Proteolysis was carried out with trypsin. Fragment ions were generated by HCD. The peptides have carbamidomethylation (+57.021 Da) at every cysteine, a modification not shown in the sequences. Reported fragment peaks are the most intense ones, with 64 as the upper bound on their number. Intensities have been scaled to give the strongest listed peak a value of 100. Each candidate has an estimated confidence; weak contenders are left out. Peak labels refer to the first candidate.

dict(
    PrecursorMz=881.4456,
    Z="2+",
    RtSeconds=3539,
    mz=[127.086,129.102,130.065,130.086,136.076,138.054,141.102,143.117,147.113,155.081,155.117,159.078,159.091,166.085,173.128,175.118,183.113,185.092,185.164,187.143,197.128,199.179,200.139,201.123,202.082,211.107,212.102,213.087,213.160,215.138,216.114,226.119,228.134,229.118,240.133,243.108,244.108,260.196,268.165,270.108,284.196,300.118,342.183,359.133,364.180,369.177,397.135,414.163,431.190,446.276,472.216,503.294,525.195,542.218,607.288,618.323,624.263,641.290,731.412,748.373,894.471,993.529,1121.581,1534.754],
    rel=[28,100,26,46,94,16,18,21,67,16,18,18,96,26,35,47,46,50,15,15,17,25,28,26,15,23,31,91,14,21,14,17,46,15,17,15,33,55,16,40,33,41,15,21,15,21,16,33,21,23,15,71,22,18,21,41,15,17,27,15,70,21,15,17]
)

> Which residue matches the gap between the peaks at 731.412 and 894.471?
Observed 163.059, residue mass 163.063, matched to tyrosine (Y).

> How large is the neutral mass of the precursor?
A neutral mass of 1760.877 Da follows from (m/z − 1.00728) × 2.

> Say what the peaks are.
147.113 → y_1
260.196 → y_2
446.276 → y_3
503.294 → y_4
618.323 → y_5
731.412 → y_6
894.471 → y_7
993.529 → y_8
1534.754 → y_13
228.134 → b_2
641.290 → b_6
129.102 → y_1-H2O
130.086 → y_1-NH3
211.107 → b_2-NH3
624.263 → b_6-NH3
200.139 → a_2
300.118 → internal PDS
359.133 → internal DGW
414.163 → internal NPDS
472.216 → internal LDGW
542.218 → internal PDSNQ
136.076 → immonium Y
159.091 → immonium W

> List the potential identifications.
{"INPDSNQVYLDGWLK": "99%"}

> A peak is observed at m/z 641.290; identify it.
You are looking at b_6 at m/z 641.290, which corresponds to the first 6 residues (INPDSN), charge 1+.

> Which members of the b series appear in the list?
b2 and b6.

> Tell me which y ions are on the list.
y1, y2, y3, y4, y5, y6, y7, y8 and y13.